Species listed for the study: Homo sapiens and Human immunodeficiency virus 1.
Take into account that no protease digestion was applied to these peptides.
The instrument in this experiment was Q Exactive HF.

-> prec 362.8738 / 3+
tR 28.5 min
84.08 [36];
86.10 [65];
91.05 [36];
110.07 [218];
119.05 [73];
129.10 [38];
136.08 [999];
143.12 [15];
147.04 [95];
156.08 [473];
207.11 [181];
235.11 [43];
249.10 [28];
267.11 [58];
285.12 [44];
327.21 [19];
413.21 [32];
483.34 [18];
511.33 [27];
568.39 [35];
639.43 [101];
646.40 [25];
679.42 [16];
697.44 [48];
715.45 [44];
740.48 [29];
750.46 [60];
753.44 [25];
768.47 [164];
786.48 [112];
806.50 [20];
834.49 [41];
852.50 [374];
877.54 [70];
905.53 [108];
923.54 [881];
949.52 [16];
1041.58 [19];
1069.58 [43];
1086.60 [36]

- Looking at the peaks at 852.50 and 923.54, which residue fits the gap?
  The gap amounts to 71.04; the matching residue is alanine (A) at residue mass 71.04.

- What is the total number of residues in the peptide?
  9 residues.

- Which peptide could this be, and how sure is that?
  YAVRAIKEH
Conf.: 0.99

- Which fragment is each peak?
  {"immonium K-NH3": 84.08, "immonium L/I": 86.10, "immonium H": 110.07, "immonium Y": 136.08, "y1": 156.08, "y3(2+)": 207.11, "b2": 235.11, "y2-H2O": 267.11, "y2": 285.12, "internal-AVR": 327.21, "y3": 413.21, "y6": 753.44, "y7-H2O": 834.49, "y7": 852.50, "y8-H2O": 905.53, "y8": 923.54, "precursor": 1086.60}

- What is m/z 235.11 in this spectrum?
  The signal at m/z 235.11 is annotated b2: the first 2 residues (YA), charge 1+.

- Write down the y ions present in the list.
  y1, y2, y3, y6, y7 and y8.

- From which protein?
  ATP-dependent RNA helicase DDX1 (DDX1, Q92499, Homo sapiens), residues 496 to 504.